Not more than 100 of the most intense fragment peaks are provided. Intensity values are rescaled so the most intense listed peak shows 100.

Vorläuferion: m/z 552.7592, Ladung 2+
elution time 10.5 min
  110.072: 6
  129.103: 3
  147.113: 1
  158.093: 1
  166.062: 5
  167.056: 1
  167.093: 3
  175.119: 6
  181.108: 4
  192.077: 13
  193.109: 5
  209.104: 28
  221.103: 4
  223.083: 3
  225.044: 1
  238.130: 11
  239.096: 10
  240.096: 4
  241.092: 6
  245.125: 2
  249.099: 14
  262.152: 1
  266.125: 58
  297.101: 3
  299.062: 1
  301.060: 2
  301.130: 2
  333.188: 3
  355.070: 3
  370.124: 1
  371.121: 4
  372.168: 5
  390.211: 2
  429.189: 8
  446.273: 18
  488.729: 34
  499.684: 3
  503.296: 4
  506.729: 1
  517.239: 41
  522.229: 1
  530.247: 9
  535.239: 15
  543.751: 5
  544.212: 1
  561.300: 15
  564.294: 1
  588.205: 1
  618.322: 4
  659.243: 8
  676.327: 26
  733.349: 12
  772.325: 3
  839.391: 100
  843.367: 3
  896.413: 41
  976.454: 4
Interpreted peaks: 175.119 = y1, 262.152 = y2, 333.188 = y3, 446.273 = y4, 561.300 = y5, 676.327 = y6, 839.391 = y7, 976.454 = y8, 488.729 = y8^2, 266.125 = b2, 429.189 = b3, 544.212 = b4, 659.243 = b5, 772.325 = b6, 843.367 = b7, 158.093 = y1-NH3, 245.125 = y2-NH3, 238.130 = a2, 543.751 = precursor-H2O^2, 301.130 = int HY, 110.072 = imm H
Candidate peptides:
* (cam)-AHYDDIASR, probability 0.40
* AH(cam)YDDIASR, probability 0.40
The fragments leave the site open.
Measured neutral mass: 1103.504 Da

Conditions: Taxonomy: Sus scrofa domesticus. Sample details: strain: IPEC-J2; material: cells; genotype: overexpression of Flag-BIRC6-236aa; treatment: TGEV infection; dose: 1 MOI; time: 12 h after infection; extract: IgG control immunoprecipitate. Digested with trypsin. The spectra come from Orbitrap Fusion Lumos, and fragmentation was by HCD.